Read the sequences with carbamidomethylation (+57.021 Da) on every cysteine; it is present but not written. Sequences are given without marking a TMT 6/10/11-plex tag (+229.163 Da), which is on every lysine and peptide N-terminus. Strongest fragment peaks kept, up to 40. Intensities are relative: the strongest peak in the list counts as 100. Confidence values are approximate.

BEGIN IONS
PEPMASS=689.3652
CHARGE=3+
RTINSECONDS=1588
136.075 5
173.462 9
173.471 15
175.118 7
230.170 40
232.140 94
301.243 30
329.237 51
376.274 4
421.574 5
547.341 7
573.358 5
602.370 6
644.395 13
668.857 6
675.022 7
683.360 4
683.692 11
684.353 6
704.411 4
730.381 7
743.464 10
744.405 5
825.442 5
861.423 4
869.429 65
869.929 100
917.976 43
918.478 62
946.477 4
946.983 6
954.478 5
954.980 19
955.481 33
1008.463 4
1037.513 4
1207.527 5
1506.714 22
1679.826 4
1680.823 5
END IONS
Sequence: VPFAVVGANTEVVNADGR, carrying a sodium ion in place of a proton (+21.982 Da) at an undetermined site
Reliability: 0.40
Could also be: none
Peaks accounted for: y1 175.118, y2 232.140, y7 730.381, y17^2 869.429, b1 329.237, b3 573.358, b4 644.395, b5 743.464, y12-NH3 1207.527, a1 301.243, precursor-H2O^3 683.360, precursor-NH3^3 683.692, intact tag 230.170, y17^2 iso1 869.929

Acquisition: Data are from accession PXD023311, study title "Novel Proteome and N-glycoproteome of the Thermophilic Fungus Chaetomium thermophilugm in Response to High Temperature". The sample is from Thermochaetoides thermophila. The sample: strain: CGMCC 3.17990; material: mycelium; medium: CCM medium; time: 3 days growth; temperature: 30, 50 and 55 °C mixed in one TMT set; fraction: 7. Protease: trypsin. Spectra from Q Exactive Plus, fragmentation method HCD.